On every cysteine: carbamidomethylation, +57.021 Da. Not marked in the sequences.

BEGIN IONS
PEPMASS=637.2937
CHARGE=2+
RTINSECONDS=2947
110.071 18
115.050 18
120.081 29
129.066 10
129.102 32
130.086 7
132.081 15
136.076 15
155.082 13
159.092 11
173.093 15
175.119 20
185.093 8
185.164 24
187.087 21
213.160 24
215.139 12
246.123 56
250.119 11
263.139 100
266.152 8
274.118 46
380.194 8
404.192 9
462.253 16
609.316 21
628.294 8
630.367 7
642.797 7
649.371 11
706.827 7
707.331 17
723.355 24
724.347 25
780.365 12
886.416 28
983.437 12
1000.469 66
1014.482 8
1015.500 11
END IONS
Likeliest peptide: SWNYNFMGVR
Conf.: 0.99
Modified residues: none; Mass error: +1.5 ppm; Explained intensity: 44%; Bonds covered: 6 of 9; Precursor neutral mass: 1272.573 Da; Specificity: one end was not made by the enzyme; Residues the ladder does not order: S1-W2, M7-V9
What each peak is:
120.081,imm. F
136.076,imm. Y
159.092,imm. W
175.119,y1
246.123,a2
274.118,b2
462.253,y4
609.316,y5
628.294,precursor-18^2
723.355,y6
886.416,y7
983.437,y8-17
1000.469,y8

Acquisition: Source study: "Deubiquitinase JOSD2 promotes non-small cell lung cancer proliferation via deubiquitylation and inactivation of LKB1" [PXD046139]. In terms of species, the sample is from Homo sapiens. Sample details: material: cell lysate affinity pull-down. Digestion protease: trypsin. Mass spectrometer Q Exactive Plus, fragmentation HCD.